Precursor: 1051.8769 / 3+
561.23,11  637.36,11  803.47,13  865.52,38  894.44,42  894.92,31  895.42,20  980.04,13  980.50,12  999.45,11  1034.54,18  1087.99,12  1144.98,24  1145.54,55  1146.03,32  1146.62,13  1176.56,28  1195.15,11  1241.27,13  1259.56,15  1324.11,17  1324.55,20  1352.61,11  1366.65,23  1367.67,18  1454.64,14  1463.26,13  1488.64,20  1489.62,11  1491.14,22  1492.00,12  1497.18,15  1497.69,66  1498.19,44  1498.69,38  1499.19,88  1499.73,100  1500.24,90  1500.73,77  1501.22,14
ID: (tmtpro)-QQIEANGLAASREDVASEDVEEGK(tmtpro)
Confidence in the match: 90%
Competing matches: none in contention
PTMs: a TMTpro tag on the N-terminus and a TMTpro tag on K24
Theoretical neutral mass: 3152.6083 Da
Error: +0.2 ppm
Matched intensity: 26%
Bond coverage: 7 of 23
Protein's organism: Streptomyces formicae
Observed mass: 3152.609 Da
Stretches of unproven order: Q1-Q2, I3-E4, A5-D14, V15-E18, V20-E21, G23-K24
Assignments: 637.36 is y_3, 865.52 is y_5, 980.50 is y_6, 1366.65 is y_10, 1176.56 is y_20^2, 561.23 is b_2, 803.47 is b_4, 894.44 is b_14^2, 1087.99 is b_18^2, 1145.54 is b_19^2, 1259.56 is b_21^2, 1324.11 is b_22^2, 1367.67 is y_10 iso1

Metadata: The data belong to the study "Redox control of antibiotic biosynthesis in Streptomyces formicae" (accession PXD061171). The material is from Streptomyces formicae. Experimental condition: material: whole-cell biomass; medium: SFM agar; time: 5 days growth. Proteins were cut into peptides with trypsin. MS instrument: Orbitrap Eclipse | fragmentation: CID. Expect fragment mass errors of up to 0.5 m/z.